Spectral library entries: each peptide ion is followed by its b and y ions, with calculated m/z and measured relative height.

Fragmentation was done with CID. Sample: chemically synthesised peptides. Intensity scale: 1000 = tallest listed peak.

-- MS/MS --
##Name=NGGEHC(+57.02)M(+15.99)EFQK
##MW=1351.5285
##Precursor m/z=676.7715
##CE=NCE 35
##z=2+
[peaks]
229.093=326 [b3+] / 248.101=25 [b5++] / 275.171=128 [y2+] / 328.116=62 [b6++] / 358.136=255 [b4+]
401.634=86 [b7++] / 422.240=406 [y3+] / 429.678=56 [y6++] / 466.155=245 [b8++] / 495.195=343 [b5+]
498.207=458 [y7++] / 539.690=136 [b9++] / 551.282=182 [y4+] / 591.239=560 [y9++] / 619.750=780 [y10++]
655.225=1000 [b6+] / 698.318=199 [y5+] / 802.261=181 [b7+] / 858.348=552 [y6+] / 931.303=447 [b8+]
995.407=495 [y7+] / 1078.372=366 [b9+] / 1124.450=60 [y8+] / 1181.471=26 [y9+] / 1206.430=481 [b10+]
1238.493=6 [y10+]

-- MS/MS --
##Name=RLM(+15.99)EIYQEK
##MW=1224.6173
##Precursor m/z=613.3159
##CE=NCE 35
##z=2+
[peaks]
270.192=26 [b2+] / 276.155=280 [y2+] / 284.142=12 [y4++] / 330.181=52 [b5++] / 404.214=214 [y3+]
405.206=64 [y6++] / 411.713=65 [b6++] / 417.228=83 [b3+] / 475.742=53 [b7++] / 478.723=4 [y7++]
535.265=12 [y8++] / 540.263=306 [b8++] / 546.270=559 [b4+] / 567.277=490 [y4+] / 659.354=904 [b5+]
680.361=375 [y5+] / 809.404=62 [y6+] / 822.418=805 [b6+] / 950.476=1000 [b7+] / 956.439=19 [y7+]
1069.523=51 [y8+] / 1079.519=861 [b8+]

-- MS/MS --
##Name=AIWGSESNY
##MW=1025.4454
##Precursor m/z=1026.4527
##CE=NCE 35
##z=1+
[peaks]
296.124=12 [y2+] / 371.208=11 [b3+] / 383.156=30 [y3+] / 428.229=61 [b4+] / 512.199=23 [y4+]
515.261=59 [b5+] / 599.231=69 [y5+] / 644.304=239 [b6+] / 656.252=130 [y6+] / 731.336=186 [b7+]
842.332=1000 [y7+] / 845.379=282 [b8+] / 955.416=24 [y8+]

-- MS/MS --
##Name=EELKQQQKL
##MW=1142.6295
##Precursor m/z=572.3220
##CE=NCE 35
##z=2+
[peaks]
259.092=157 [b2+] / 260.197=213 [y2+] / 322.690=2 [y5++] / 372.177=69 [b3+] / 378.698=10 [b6++]
386.737=144 [y6++] / 388.255=68 [y3+] / 443.279=1000 [y7++] / 500.271=57 [b4+] / 506.775=364 [b8++]
507.801=293 [y8++] / 516.314=511 [y4+] / 628.330=106 [b5+] / 644.373=264 [y5+] / 756.389=96 [b6+]
772.468=256 [y6+] / 884.447=244 [b7+] / 885.552=253 [y7+] / 1012.542=14 [b8+] / 1014.594=3 [y8+]

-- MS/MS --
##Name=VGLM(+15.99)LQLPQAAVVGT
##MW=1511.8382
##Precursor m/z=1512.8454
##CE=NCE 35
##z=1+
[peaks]
517.298=1 [y6+] / 530.301=7 [b5+] / 645.357=3 [y7+] / 658.359=28 [b6+] / 742.409=278 [y8+]
771.443=157 [b7+] / 855.493=72 [y9+] / 868.496=13 [b8+] / 983.552=16 [y10+] / 996.555=56 [b9+]
1067.592=181 [b10+] / 1096.636=20 [y11+] / 1138.629=281 [b11+] / 1237.697=601 [b12+] / 1243.672=12 [y12+]
1336.766=1000 [b13+] / 1356.755=9 [y13+] / 1393.787=313 [b14+] / 1413.777=11 [y14+]

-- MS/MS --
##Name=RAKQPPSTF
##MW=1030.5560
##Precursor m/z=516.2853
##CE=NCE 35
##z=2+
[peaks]
166.086=42 [y1+] / 228.146=16 [b2+] / 267.134=63 [y2+] / 291.180=10 [b5++] / 339.706=134 [b6++]
356.240=132 [b3+] / 383.222=106 [b7++] / 402.716=57 [y7++] / 433.746=1000 [b8++] / 438.235=138 [y8++]
451.219=92 [y4+] / 484.299=917 [b4+] / 548.271=660 [y5+] / 581.352=57 [b5+] / 678.405=11 [b6+]
765.437=70 [b7+] / 866.484=118 [b8+] / 875.462=39 [y8+]

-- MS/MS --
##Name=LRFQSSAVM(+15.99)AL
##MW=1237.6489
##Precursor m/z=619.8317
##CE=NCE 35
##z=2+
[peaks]
203.139=65 [y2+] / 270.192=40 [b2+] / 350.174=212 [y3+] / 360.195=20 [b6++] / 417.261=64 [b3+]
445.248=38 [b8++] / 449.243=105 [y4+] / 518.766=494 [b9++] / 520.280=75 [y5+] / 545.319=537 [b4+]
554.284=1000 [b10++] / 563.290=157 [y10++] / 607.312=72 [y6+] / 632.352=59 [b5+] / 694.344=74 [y7+]
719.383=65 [b6+] / 790.421=156 [b7+] / 822.403=11 [y8+] / 889.489=400 [b8+] / 969.471=64 [y9+]
1036.524=234 [b9+] / 1107.562=39 [b10+] / 1125.572=6 [y10+]

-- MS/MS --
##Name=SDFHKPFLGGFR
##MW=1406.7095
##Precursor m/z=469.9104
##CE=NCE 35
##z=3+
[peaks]
161.597=1 [y2++] / 175.119=64 [y1+] / 190.108=3 [y3++] / 203.066=76 [b2+] / 218.619=10 [y4++]
244.100=1 [b4++] / 275.161=37 [y5++] / 308.148=4 [b5++] / 322.187=27 [y2+] / 348.695=6 [y6++]
350.135=23 [b3+] / 356.674=19 [b6++] / 379.209=114 [y3+] / 397.221=227 [y7++] / 430.208=158 [b7++]
436.230=1000 [y4+] / 461.269=433 [y8++] / 486.751=666 [b8++] / 487.194=666 [b4+] / 515.261=79 [b9++]
529.798=618 [y9++] / 543.772=16 [b10++] / 549.314=353 [y5+] / 603.333=279 [y10++] / 615.289=92 [b5+]
696.383=63 [y6+] / 712.341=7 [b6+] / 793.436=306 [y7+] / 859.410=33 [b7+] / 921.531=39 [y8+]
972.494=5 [b8+] / 1058.589=1 [y9+] / 1086.537=1 [b10+]

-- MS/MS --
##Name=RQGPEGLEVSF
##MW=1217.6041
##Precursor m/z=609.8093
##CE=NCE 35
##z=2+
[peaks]
253.118=331 [y2+] / 285.167=19 [b2+] / 313.156=1 [b6++] / 342.188=12 [b3+] / 352.187=88 [y3+]
369.698=9 [b7++] / 434.220=67 [b8++] / 439.241=3 [b4+] / 481.229=77 [y4+] / 483.754=347 [b9++]
527.270=1000 [b10++] / 568.284=57 [b5+] / 594.313=10 [y5+] / 625.305=19 [b6+] / 651.335=26 [y6+]
738.389=176 [b7+] / 780.377=2 [y7+] / 867.432=268 [b8+] / 877.430=12 [y8+] / 934.452=28 [y9+]
966.500=646 [b9+] / 1053.532=66 [b10+] / 1062.510=1 [y10+]

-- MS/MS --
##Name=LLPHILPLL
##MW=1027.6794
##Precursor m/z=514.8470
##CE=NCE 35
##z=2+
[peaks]
227.175=187 [b2+] / 231.147=1 [b4++] / 245.186=91 [y2+] / 324.228=20 [b3+] / 342.239=856 [y3+]
344.231=7 [b6++] / 353.237=1 [y6++] / 392.758=356 [b7++] / 401.763=142 [y7++] / 449.300=782 [b8++]
455.323=299 [y4+] / 458.305=123 [y8++] / 461.287=85 [b4+] / 568.407=31 [y5+] / 574.371=301 [b5+]
687.455=1000 [b6+] / 705.466=6 [y6+] / 784.508=181 [b7+] / 802.519=699 [y7+] / 897.592=434 [b8+]
915.603=12 [y8+]

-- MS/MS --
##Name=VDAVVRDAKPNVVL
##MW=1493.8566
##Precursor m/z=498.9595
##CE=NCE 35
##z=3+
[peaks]
215.103=18 [b2+] / 231.170=16 [y2+] / 286.140=9 [b3+] / 320.692=2 [b6++] / 330.239=1 [y3+]
335.218=1 [y6++] / 370.737=1 [y7++] / 378.206=1 [b7++] / 385.208=13 [b4+] / 413.725=3 [b8++]
428.250=2 [y8++] / 477.772=12 [b9++] / 484.277=17 [b5+] / 506.301=2 [y9++] / 541.334=3 [y5+]
555.835=17 [y10++] / 583.320=8 [b11++] / 605.369=18 [y11++] / 632.854=427 [b12++] / 640.378=4 [b6+]
640.888=87 [y12++] / 669.429=2 [y6+] / 682.388=1000 [b13++] / 698.401=26 [y13++] / 740.466=1 [y7+]
755.405=1 [b7+] / 826.442=38 [b8+] / 855.493=1 [y8+] / 954.537=1 [b9+] / 1051.589=1 [b10+]
1165.632=1 [b11+]

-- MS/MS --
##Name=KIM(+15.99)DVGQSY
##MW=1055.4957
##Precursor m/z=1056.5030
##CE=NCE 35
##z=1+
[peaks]
389.222=180 [b3+] / 397.172=6 [y3+] / 454.193=29 [y4+] / 504.249=592 [b4+] / 553.262=136 [y5+]
603.317=721 [b5+] / 660.339=235 [b6+] / 668.289=97 [y6+] / 788.397=1000 [b7+] / 815.324=190 [y7+]
875.429=851 [b8+] / 928.408=112 [y8+]

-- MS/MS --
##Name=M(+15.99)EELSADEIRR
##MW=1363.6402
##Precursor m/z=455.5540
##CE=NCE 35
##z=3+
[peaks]
166.114=7 [y2++] / 175.119=27 [y1+] / 222.656=105 [y3++] / 277.085=139 [b2+] / 287.177=148 [y4++]
331.220=5 [y2+] / 344.690=43 [y5++] / 380.209=206 [y6++] / 406.128=114 [b3+] / 423.725=693 [y7++]
480.267=1000 [y8++] / 519.212=35 [b4+] / 544.788=824 [y9++] / 573.347=14 [y4+] / 595.772=10 [b10++]
606.244=9 [b5+] / 609.310=216 [y10++] / 677.281=2 [b6+] / 688.374=1 [y5+] / 759.411=1 [y6+]
792.308=20 [b7+] / 921.351=5 [b8+]

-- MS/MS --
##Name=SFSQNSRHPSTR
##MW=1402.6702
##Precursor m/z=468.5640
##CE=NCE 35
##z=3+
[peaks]
175.119=47 [y1+] / 182.103=2 [y3++] / 230.629=54 [y4++] / 235.108=39 [b2+] / 276.167=16 [y2+]
299.159=6 [y5++] / 322.140=21 [b3+] / 363.199=27 [y3+] / 377.209=9 [y6++] / 420.725=96 [y7++]
450.198=64 [b4+] / 460.251=461 [y4+] / 477.747=44 [y8++] / 521.247=10 [b9++] / 541.776=78 [y9++]
564.241=37 [b5+] / 564.763=37 [b10++] / 585.292=1000 [y10++] / 597.310=26 [y5+] / 615.286=27 [b11++]
658.826=35 [y11++] / 753.411=1 [y6+] / 807.374=9 [b7+] / 840.443=4 [y7+] / 944.433=18 [b8+]